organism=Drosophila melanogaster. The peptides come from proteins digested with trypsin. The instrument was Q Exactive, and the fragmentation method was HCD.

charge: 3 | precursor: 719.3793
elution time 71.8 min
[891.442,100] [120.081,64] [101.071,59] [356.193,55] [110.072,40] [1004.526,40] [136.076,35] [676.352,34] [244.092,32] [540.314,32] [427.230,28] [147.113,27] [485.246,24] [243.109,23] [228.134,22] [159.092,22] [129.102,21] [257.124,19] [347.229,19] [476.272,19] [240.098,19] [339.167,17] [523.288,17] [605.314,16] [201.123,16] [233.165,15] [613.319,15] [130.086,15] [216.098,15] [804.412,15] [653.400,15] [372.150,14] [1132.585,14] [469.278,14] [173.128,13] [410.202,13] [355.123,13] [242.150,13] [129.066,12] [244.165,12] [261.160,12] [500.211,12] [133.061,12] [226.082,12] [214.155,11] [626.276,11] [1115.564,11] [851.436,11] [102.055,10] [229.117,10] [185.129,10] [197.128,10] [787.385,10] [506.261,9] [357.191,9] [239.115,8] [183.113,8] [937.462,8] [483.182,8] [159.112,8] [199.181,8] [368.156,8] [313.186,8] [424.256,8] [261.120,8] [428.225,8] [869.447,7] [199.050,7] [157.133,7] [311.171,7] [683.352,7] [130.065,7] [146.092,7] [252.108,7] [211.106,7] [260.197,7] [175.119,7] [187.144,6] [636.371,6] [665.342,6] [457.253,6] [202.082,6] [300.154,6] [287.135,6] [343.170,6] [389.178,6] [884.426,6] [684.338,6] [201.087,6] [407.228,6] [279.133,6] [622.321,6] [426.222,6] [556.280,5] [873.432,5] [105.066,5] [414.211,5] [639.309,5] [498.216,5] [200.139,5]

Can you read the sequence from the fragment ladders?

The precursor, m/z 719.3793 with charge state 3+, has neutral mass 2155.116 Da.

y ions read from the C-terminal end; the starting point is water plus a proton (19.018):
y1 147.113: +128.095 = K
y2 260.197: +113.084 = L/I
y3 347.229: +87.032 = S
y4 476.272: +129.043 = E
y5 605.314: +129.042 = E
y6 676.352: +71.038 = A
y7 804.412: +128.060 = Q
y8 891.442: +87.030 = S
y9 1004.526: +113.084 = L/I
y10 1132.585: +128.059 = Q
Subtracting the last y ion from MH+: 1023.54 = a gap, left open

b series, reading in from the N-terminus, initial value a proton (1.007):
b2 228.134: +227.127 = a gap that fits A + R, or L/I + N, or Q + V (order open)
b3 356.193: +128.059 = Q
b4 469.278: +113.085 = L/I
b5 540.314: +71.036 = A
b6 653.400: +113.086 = L/I

From b 653.400, y 1132.585 and the neutral mass: 371.15 = a gap, left open

The steps fix <gap 227.127>QLAL<gap 371.15>QLSQAEESLK, where a mass stands for residues that they leave open. Mass does not tell L from I, so L stands for either.

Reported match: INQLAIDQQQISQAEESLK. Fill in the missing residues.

227.127 Da is IN, whose residues add up to 227.127.
371.15 Da is DQQ, whose residues add up to 371.144.
The whole peptide comes to 2155.112 Da, against 2155.116 measured.

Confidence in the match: 0.99
Fragment matches: y1 (147.113), y2 (260.197), y3 (347.229), y4 (476.272), y5 (605.314), y6 (676.352), y7 (804.412), y8 (891.442), y9 (1004.526), y10 (1132.585), b2 (228.134), b3 (356.193), b4 (469.278), b5 (540.314), b6 (653.400), y1-H2O (129.102), y1-NH3 (130.086), y7-NH3 (787.385), y8-H2O (873.432), y10-NH3 (1115.564), b2-NH3 (211.106), b3-NH3 (339.167), b5-NH3 (523.288), b6-NH3 (636.371), a2 (200.139), SQA internal (287.135), AID internal (300.154), QLA internal (313.186), DQQ internal (372.150), NQLA internal (427.230), DQQQ internal (500.211), Imm-Q (101.071), Imm-E (102.055)